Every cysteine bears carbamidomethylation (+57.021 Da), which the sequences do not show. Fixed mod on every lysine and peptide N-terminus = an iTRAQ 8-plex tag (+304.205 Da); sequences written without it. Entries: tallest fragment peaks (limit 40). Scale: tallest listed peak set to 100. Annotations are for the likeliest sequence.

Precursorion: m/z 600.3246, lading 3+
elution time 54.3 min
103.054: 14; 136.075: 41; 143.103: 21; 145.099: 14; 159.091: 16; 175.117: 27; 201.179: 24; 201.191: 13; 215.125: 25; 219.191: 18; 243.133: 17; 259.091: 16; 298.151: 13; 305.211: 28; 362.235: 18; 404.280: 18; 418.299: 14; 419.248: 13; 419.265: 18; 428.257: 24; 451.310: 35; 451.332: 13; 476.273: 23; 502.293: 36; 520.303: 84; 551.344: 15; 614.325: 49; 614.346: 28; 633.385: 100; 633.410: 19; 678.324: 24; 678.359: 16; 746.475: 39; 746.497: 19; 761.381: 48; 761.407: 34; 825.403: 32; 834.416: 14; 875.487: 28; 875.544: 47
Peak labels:
y1	175.117
y6	678.324
y7	825.403
b1	362.235
b2	419.248
b3	520.303
b4	633.385
b5	746.475
y6-64	614.325
b3-18	502.293
intact tag	305.211
Possible peptides:
- GGTLLEVFGELM[Oxidation]GR 0.99
Elemental formula: C72[13C]7H131N20[15N]O24S; Matched intensity: 41%; Cleavages seen: 8 of 13; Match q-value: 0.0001; Order not fixed by the main ion series: E6-V7, G9-G13

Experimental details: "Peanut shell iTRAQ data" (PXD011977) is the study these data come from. In terms of species, the sample is from Arachis hypogaea. The sample: run type: fraction series; material: shell; extract: high-pH reversed-phase peptide fraction; itraq channels: mixed treatment conditions. The protein sample was treated with trypsin for digestion. Acquired on TripleTOF 5600.